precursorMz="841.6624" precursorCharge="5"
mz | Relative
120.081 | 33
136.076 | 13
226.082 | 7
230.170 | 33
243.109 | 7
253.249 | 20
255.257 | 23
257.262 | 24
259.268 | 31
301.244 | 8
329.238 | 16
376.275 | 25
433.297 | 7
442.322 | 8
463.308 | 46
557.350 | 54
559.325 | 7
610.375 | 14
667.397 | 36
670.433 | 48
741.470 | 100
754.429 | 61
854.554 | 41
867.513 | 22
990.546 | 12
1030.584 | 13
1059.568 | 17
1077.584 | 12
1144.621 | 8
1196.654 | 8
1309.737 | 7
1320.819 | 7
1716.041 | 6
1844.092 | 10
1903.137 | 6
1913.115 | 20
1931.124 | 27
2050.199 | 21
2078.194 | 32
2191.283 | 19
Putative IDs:
  [TMT6plex]-VLDLAIPVNRPGQLQSFLLSGNQNQQNYLSGFSK[TMT6plex] - very strong, 99%
Modifications: a TMT 6/10/11-plex tag on the N-terminus and a TMT 6/10/11-plex tag on K34
Error: -2.1 ppm
Share of listed intensity explained: 81%
Matched peaks: 120.08 -> immonium F; 136.08 -> immonium Y; 230.17 -> whole tag; 243.11 -> internal-NQ; 301.24 -> a1+; 329.24 -> b1+; 376.28 -> y1+; 442.32 -> b2+; 463.31 -> y2+; 557.35 -> b3+; 610.38 -> y3+; 667.40 -> y4+; 670.43 -> b4+; 741.47 -> b5+; 754.43 -> y5+; 854.55 -> b6+; 867.51 -> y6+; 1030.58 -> y7+; 1144.62 -> y8+; 1320.82 -> b10+; 1716.04 -> b14+; 1844.09 -> b15+; 1903.14 -> a16+; 1913.12 -> b16-H2O+; 1931.12 -> b16+; 2050.20 -> a17+; 2078.19 -> b17+; 2191.28 -> b18+

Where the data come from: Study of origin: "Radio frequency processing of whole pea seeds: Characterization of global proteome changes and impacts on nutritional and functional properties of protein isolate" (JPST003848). Biological source: Lathyrus oleraceus subsp. oleraceus. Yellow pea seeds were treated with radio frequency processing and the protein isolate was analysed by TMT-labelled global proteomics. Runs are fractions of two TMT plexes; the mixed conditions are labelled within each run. Sample conditions: material: seed protein isolate. Protease: trypsin. Tandem mass spectra were obtained on Q Exactive.